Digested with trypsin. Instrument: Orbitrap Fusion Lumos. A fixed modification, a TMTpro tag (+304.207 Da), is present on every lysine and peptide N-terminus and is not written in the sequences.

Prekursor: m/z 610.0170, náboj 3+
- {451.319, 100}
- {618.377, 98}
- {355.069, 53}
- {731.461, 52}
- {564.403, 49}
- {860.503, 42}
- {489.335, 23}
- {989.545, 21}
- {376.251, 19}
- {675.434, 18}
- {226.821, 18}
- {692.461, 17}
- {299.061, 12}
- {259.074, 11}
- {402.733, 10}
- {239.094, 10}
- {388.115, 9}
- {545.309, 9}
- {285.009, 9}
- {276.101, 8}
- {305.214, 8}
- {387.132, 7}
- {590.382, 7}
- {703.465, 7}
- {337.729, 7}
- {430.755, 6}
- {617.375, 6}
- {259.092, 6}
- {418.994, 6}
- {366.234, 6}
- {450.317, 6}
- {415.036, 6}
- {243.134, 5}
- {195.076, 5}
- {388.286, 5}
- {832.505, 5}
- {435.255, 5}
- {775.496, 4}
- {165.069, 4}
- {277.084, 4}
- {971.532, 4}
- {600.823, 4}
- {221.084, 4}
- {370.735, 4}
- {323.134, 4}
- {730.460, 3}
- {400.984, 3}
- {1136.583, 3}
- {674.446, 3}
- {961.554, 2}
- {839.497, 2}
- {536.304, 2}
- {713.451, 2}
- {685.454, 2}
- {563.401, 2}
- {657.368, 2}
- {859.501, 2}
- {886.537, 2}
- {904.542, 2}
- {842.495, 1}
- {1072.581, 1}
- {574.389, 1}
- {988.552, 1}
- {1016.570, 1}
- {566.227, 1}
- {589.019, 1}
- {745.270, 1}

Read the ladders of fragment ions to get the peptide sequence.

The precursor at m/z 610.0170, charge 3+, has a neutral mass of 1827.029 Da.

y ladder, starting at 19.018 for water plus a proton, read from the C-terminus:
y1 451.319: +432.301 = K(+304.21)
y2 564.403: +113.084 = L/I
y3 692.461: +128.058 = Q
y4 839.497: +147.036 = M(+15.99)
From the final y ion to the whole peptide (MH+): 988.54 = a gap of unknown composition

b ions read from the N-terminal end; the starting point is a proton (1.007):
b1 376.251: +375.244 = A with the terminal +304.21
b2 489.335: +113.084 = L/I
b3 618.377: +129.042 = E
b4 731.461: +113.084 = L/I
b5 860.503: +129.042 = E
b6 989.545: +129.042 = E
b7 1136.583: +147.038 = M(+15.99)
Difference between MH+ less water and the last b ion: 673.44 = a gap of unknown composition

The peptide comes out as ALEIEEM(+15.99)QLK, calculated mass 1827.031 Da. Telling L from I takes more than these masses.

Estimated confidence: 0.99
Fragment annotation:
m/z 451.319: y1
m/z 564.403: y2
m/z 692.461: y3
m/z 839.497: y4
m/z 376.251: b1
m/z 489.335: b2
m/z 618.377: b3
m/z 731.461: b4
m/z 860.503: b5
m/z 989.545: b6
m/z 1136.583: b7
m/z 674.446: y3-H2O
m/z 675.434: y3-NH3
m/z 775.496: y4-CH4SO
m/z 904.542: y5-CH4SO
m/z 713.451: b4-H2O
m/z 842.495: b5-H2O
m/z 971.532: b6-H2O
m/z 1072.581: b7-CH4SO
m/z 590.382: a3
m/z 703.465: a4
m/z 832.505: a5
m/z 961.554: a6
m/z 243.134: internal-LE
m/z 259.074: internal-EM(+15.99)-H2O
m/z 259.092: internal-EE
m/z 276.101: internal-M(+15.99)Q
m/z 277.084: internal-EM(+15.99)
m/z 305.214: intact tag